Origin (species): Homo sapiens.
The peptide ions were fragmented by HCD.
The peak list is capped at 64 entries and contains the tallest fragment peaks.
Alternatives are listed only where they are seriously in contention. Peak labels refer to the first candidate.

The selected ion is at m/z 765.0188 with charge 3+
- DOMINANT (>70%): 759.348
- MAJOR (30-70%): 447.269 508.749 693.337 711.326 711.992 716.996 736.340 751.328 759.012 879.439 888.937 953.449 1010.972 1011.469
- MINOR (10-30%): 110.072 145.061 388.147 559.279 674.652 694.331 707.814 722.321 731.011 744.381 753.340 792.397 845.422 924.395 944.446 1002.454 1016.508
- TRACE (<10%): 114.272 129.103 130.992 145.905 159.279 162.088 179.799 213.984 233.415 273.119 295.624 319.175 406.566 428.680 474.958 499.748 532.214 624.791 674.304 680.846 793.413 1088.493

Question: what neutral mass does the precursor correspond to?
2292.035 Da. Working: subtract the proton mass 1.00728 from the m/z, then multiply by 3.

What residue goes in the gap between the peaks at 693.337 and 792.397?
Gap 99.060: valine (V), residue mass 99.068.

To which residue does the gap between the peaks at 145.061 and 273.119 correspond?
gap=128.058; residue=glutamine (Q); residue mass=128.059

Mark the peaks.
p-NH3+++	759.348
y16++	888.937
y18++ M+1	1011.469
y8	879.439
y4	447.269
y6	693.337
p-H2O+++	759.012
y19+++	716.996
y18++	1010.972
y17++	953.449
b14++	751.328
y9++	508.749
y15++	845.422
y10++	559.279
y13++	744.381
y7	792.397
immonium H	110.072
b13++	707.814
y17-H2O++	944.446
y9	1016.508
y18-NH3++	1002.454
b4	388.147
b2	145.061
b3	273.119
b10++	532.214
y9-H2O++	499.748
y1-H2O	129.103

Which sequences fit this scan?
SGQDESSDKEITHSVMDSGRK (0.99)